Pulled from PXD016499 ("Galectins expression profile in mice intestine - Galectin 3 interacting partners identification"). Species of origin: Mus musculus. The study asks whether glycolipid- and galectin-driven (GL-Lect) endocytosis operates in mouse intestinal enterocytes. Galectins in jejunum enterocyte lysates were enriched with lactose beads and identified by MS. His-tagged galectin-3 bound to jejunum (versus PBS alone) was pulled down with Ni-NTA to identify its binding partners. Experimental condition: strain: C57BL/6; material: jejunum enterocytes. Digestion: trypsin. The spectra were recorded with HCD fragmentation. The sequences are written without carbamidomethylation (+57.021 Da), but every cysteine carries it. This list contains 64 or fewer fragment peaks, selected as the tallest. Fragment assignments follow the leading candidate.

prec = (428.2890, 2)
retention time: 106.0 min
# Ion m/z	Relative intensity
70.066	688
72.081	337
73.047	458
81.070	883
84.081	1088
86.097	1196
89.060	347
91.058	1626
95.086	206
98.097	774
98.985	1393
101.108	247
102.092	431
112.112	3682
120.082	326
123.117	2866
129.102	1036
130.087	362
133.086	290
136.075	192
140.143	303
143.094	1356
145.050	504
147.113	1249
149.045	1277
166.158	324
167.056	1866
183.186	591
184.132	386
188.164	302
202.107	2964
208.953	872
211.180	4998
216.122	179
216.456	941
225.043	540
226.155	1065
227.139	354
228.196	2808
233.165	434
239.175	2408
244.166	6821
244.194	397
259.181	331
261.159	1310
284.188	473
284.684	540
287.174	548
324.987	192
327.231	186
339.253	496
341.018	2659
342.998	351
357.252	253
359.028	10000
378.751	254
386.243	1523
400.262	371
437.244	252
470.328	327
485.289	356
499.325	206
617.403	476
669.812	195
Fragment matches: 147.113 y1 | 244.166 y2 | 357.252 y3 | 470.328 y4 | 617.403 y5 | 239.175 b2 | 386.243 b3 | 499.325 b4 | 129.102 y1-H2O | 130.087 y1-NH3 | 226.155 y2-H2O | 227.139 y2-NH3 | 98.097 a1 | 211.180 a2 | 70.066 P immonium | 72.081 V immonium | 84.081 K-NH3 immonium | 86.097 L/I immonium | 101.108 K immonium | 120.082 F immonium
Likeliest peptide: [Delta:H(2)C(2)]-VLFLIPK
ID confidence: fairly confident, 90%
Modified residues: an acetaldehyde adduct on the N-terminus
Precursor mass error: +0.6 ppm
Explained intensity: 35%
Bonds covered: 5 of 6
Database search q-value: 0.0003
Residues the ladder does not order: V1-L2